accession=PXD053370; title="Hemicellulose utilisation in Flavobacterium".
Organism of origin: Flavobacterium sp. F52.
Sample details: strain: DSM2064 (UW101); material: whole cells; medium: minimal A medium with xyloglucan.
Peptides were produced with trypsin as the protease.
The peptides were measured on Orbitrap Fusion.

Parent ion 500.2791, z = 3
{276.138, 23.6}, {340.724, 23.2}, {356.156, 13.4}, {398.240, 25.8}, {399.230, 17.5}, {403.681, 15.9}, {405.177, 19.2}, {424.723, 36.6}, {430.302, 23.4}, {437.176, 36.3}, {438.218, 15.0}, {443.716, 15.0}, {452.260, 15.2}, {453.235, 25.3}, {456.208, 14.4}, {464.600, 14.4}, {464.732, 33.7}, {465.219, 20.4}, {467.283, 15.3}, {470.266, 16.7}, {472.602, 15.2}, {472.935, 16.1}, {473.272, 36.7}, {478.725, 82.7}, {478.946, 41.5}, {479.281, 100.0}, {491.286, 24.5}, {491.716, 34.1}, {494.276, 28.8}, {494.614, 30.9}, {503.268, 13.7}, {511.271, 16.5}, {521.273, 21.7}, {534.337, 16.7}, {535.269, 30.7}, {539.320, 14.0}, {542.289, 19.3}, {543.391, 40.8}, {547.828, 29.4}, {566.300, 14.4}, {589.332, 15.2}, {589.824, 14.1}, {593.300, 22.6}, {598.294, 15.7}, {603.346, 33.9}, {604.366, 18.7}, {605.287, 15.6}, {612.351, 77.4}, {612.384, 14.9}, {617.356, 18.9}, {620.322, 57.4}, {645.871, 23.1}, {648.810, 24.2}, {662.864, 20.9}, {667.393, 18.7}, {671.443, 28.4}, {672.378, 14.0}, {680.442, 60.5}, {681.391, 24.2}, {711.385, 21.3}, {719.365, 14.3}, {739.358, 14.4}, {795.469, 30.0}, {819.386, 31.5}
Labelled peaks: y4 430.302 | y5 543.391 | y6 680.442 | y6^2 340.724 | y7 795.469 | y7^2 398.240 | y9^2 491.286 | y10^2 547.828 | y11^2 612.351 | b2 276.138 | b3 405.177 | b5 605.287 | b7 819.386 | b8^2 478.725 | b9^2 535.269 | b11^2 620.322 | y10-NH3^2 539.320 | y11-H2O^2 603.346 | y12-H2O^2 667.393 | p-CH4SO^3 478.946 | p-H2O^3 494.276 | p-H2O^3+i 494.614
Sequences that fit:
#1 M[Oxidation]KELSVDHLLGIK - 99%
Formula: C66H115N17O20S
Calculated mass: 1497.8225 Da
Precursor mass error: -4.7 ppm
Backbone bonds with an ion: 9 of 12
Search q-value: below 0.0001
Observed mass: 1497.815 Da